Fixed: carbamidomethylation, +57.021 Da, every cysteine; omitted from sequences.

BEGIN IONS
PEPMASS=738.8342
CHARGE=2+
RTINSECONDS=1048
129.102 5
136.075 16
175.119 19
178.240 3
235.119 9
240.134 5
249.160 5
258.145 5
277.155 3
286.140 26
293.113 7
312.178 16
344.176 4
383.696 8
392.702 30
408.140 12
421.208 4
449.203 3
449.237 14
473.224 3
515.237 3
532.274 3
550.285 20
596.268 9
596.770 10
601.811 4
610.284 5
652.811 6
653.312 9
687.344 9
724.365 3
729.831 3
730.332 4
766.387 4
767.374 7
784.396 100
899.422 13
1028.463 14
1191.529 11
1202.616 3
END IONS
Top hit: GDIYEDPHTHHR
Assignment confidence: 99%
Next best: none found
Mods: none
Elemental formula: C63H89N21O21
Calculated monoisotopic mass: 1475.6542 Da
Cleavages seen: 10 of 11
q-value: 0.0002
Identified fragments:
136.08  Imm-Y
175.12  y1
235.12  int PH
249.16  int IY-CO
258.15  a3
277.16  int IY
286.14  b3
293.11  int YE
312.18  y2
383.70  y6-H2O 2+
392.70  y6 2+
408.14  int YED
421.21  a4
449.20  b4
449.24  y3
473.22  int PHTH
532.27  y4-H2O
550.29  y4
596.27  y9 2+
596.77  y9 2+ 13C
610.28  int PHTHH
652.81  y10 2+
653.31  y10 2+ 13C
687.34  y5
729.83  precursor-H2O 2+
730.33  precursor-H2O 2+ 13C
766.39  y6-H2O
767.37  y6-NH3
784.40  y6
899.42  y7
1028.46  y8
1191.53  y9

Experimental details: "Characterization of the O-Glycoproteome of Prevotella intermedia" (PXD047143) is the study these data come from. organism=Prevotella intermedia ATCC 25611 = DSM 20706. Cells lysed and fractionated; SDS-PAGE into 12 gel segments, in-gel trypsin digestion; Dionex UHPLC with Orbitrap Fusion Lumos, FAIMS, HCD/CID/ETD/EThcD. The sample: strain: ATCC 25611. The protease used was trypsin. Peptides were fragmented with HCD and the spectra were recorded on Orbitrap Fusion Lumos.